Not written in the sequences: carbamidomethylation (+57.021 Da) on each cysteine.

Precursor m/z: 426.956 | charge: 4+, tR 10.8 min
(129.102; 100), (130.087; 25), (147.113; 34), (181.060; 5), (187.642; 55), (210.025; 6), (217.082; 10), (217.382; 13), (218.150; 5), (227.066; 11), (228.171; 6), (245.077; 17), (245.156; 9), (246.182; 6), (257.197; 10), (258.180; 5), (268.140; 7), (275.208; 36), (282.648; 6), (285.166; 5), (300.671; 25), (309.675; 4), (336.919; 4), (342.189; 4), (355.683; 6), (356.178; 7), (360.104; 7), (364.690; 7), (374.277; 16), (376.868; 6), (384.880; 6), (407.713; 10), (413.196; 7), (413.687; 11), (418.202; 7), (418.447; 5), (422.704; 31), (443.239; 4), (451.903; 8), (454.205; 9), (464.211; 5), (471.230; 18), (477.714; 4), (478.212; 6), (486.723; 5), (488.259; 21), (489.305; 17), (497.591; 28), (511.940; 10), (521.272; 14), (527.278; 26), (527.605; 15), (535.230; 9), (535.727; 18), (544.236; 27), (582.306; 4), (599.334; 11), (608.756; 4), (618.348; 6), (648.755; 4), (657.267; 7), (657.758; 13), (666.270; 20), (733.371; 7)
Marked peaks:
129.102  y1-H2O
130.087  y1-NH3
147.113  y1
187.642  y3++
217.082  int(ED-CO)
227.066  int(ED-H2O)
228.171  int(VK)
245.077  int(ED)
245.156  y4++
257.197  y2-H2O
258.180  y2-NH3
268.140  b2-NH3
275.208  y2
285.166  b2
300.671  y5-H2O++
309.675  y5++
342.189  b3
355.683  b6-H2O++
356.178  b6-NH3++
360.104  int(DED)
364.690  b6++
374.277  y3
413.196  b7-H2O++
413.687  b7-NH3++
422.704  prec-NH3++++
443.239  a4
454.205  b4-NH3
471.230  b4
477.714  b8-H2O++
478.212  b8-NH3++
486.723  b8++
489.305  y4
535.230  b9-H2O++
535.727  b9-NH3++
544.236  b9++
582.306  b5-NH3
599.334  b5
608.756  b10++
618.348  y5
657.267  b11-H2O++
657.758  b11-NH3++
666.270  b11++
733.371  y6
Call: QRGEKEDEDEDVKK, probability 99%
Modified residues: none | Chemical formula: C68H113N21O30 | Calculated monoisotopic mass: 1703.7962 Da | Explained intensity: 75% | Bonds covered: 11 of 13 | Order not fixed by the main ion series: Q1-R2, D7-E8

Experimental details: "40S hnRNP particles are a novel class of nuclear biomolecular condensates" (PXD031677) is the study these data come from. In terms of species, the sample is from Homo sapiens. Digest: trypsin.